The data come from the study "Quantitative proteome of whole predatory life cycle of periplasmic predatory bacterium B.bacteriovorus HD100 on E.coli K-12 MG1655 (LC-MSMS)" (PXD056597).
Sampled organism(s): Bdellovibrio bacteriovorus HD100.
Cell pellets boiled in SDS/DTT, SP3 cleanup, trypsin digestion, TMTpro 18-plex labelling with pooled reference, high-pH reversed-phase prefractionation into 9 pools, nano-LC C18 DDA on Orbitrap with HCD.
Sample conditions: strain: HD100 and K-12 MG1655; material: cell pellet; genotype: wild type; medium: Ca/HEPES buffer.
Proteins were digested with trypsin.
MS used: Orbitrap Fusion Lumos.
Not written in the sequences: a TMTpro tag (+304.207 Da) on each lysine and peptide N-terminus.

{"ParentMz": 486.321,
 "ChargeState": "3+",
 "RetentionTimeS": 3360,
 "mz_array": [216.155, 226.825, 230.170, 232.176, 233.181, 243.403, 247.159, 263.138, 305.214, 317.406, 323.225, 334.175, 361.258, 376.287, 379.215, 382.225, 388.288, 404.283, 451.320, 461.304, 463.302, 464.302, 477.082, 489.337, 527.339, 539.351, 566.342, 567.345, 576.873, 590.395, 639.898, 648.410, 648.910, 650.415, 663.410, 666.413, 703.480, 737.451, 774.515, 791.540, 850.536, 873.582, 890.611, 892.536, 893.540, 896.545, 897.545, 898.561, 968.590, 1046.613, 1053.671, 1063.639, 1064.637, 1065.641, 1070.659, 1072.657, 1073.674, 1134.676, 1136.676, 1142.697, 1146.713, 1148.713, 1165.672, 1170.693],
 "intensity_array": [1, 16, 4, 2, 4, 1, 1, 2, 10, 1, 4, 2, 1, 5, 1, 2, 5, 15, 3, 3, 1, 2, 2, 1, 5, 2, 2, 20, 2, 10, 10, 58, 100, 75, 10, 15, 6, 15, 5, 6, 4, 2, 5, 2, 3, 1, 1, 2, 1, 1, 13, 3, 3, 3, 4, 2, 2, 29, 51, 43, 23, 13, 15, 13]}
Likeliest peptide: VYVAIKR (confident, 98%)
Calculated mass: 1455.9423 Da; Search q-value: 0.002; Protein: DNA-directed RNA polymerase subunit beta (rpoB, Q6MJ09); Position in protein: 1093-1099; Precursor neutral mass: 1455.941 Da; Order taken from the database: K6-R7
Explained peaks: 791.540 (y4), 890.611 (y5), 1053.671 (y6), 527.339 (y6++), 404.283 (b1), 567.345 (b2), 666.413 (b3), 737.451 (b4), 850.536 (b5), 590.395 (y2-NH3), 703.480 (y3-NH3), 774.515 (y4-NH3), 873.582 (y5-NH3), 376.287 (a1), 539.351 (a2), 334.175 (internal-YVA), 305.214 (cleaved tag)